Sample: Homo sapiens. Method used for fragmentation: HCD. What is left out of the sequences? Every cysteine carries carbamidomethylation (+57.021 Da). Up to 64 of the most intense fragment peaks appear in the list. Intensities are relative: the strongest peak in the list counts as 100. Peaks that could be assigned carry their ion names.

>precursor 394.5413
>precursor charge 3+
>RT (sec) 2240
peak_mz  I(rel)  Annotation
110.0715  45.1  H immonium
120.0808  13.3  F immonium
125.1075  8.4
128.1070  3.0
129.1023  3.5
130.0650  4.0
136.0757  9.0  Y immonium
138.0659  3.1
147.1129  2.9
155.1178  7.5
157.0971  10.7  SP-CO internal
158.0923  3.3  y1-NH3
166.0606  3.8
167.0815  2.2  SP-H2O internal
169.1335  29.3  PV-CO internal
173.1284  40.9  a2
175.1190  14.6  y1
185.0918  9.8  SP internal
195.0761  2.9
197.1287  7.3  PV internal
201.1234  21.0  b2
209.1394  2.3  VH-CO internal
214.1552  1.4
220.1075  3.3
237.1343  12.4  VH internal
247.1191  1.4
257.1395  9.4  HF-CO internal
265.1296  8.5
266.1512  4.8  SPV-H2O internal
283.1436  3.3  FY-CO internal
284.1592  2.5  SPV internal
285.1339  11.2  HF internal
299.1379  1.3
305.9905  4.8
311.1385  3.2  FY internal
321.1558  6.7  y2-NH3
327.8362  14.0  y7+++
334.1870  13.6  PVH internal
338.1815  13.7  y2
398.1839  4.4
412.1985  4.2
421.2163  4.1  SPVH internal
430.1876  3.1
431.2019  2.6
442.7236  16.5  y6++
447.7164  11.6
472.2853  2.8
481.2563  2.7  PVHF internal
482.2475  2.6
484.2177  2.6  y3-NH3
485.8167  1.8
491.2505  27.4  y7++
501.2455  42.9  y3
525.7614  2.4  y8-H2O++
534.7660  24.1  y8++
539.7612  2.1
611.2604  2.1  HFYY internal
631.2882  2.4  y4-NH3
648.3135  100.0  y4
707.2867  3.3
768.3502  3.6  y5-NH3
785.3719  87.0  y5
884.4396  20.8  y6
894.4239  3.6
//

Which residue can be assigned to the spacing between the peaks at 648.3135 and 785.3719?
Measured gap 137.0584 versus residue mass 137.0589: a match to histidine (H).

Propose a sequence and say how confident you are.
1. LSPVHFYYR | 99%